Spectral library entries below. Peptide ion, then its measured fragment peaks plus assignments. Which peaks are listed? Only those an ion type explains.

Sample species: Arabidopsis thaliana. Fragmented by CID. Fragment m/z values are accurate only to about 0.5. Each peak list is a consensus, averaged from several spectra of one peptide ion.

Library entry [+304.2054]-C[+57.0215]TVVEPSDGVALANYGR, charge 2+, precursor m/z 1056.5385
465.33 / 71 (b1)
509.35 / 64 (y4)
548.40 / 87 (b2-H2O)
580.33 / 64 (y5)
637.46 / 43 (a3)
647.49 / 88 (b3-H2O)
665.46 / 224 (b3)
666.52 / 47 (b3 M+1)
693.53 / 49 (y6)
764.44 / 321 (y7 or b4)
893.60 / 724 (b5)
894.60 / 220 (b5 M+1)
920.53 / 1000 (y9)
921.58 / 377 (y9 M+1)
1192.59 / 434 (b8)
1193.60 / 195 (b8 M+1)
1219.73 / 836 (y12)
1220.69 / 461 (y12 M+1)
1348.79 / 303 (y13)
1349.76 / 153 (y13 M+1)
1447.84 / 303 (y14)
1448.88 / 173 (y14 M+1)
1532.85 / 48 (b12)
1546.96 / 101 (y15)
1547.84 / 61 (y15 M+1)
1604.05 / 43 (b13)
1648.08 / 143 (y16)
1648.91 / 106 (y16 M+1)
Probability: 99%

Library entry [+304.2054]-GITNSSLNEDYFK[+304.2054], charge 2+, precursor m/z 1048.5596
362.33 / 148 (b1)
447.45 / 80 (a2)
451.34 / 336 (y1)
475.29 / 195 (b2)
558.45 / 86 (b3-H2O)
598.52 / 112 (y2)
690.51 / 167 (b4)
761.41 / 1000 (y3)
762.54 / 260 (y3 M+1)
777.41 / 138 (b5)
876.43 / 219 (y4)
977.45 / 150 (b7)
1005.47 / 91 (y5)
1039.54 / 201 (p-H2O++)
1091.56 / 150 (b8)
1220.55 / 210 (b9)
1221.66 / 109 (b9 M+1)
1318.69 / 188 (b10-NH3)
1319.65 / 205 (y8)
1335.73 / 853 (b10)
1336.60 / 535 (b10 M+1)
1406.72 / 118 (y9)
1498.57 / 158 (b11)
1499.63 / 156 (b11 M+1)
1520.66 / 124 (y10)
1521.81 / 89 (y10 M+1)
1621.79 / 391 (y11)
1622.83 / 176 (y11 M+1)
1645.89 / 288 (b12)
1646.77 / 179 (b12 M+1)
Probability: 99%

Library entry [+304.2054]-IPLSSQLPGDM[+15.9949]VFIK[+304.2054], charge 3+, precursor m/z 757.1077
390.29 / 101 (a1)
418.35 / 1000 (b1)
419.47 / 162 (b1 M+1)
451.25 / 547 (y1)
522.57 / 209 (b7++)
564.45 / 332 (y2)
604.96 / 172 (y8-H2O++)
614.04 / 964 (y8++)
628.40 / 169 (b3)
656.84 / 128 (b10++)
711.58 / 472 (y3)
734.56 / 136 (y10++)
778.04 / 192 (y11++)
780.04 / 337 (b12++)
853.62 / 349 (b13++)
926.84 / 261 (y14++)
930.64 / 131 (b6)
1043.62 / 814 (b7)
1044.61 / 347 (b7 M+1)
1226.55 / 602 (y8)
1227.68 / 182 (y8 M+1)
Probability: 99%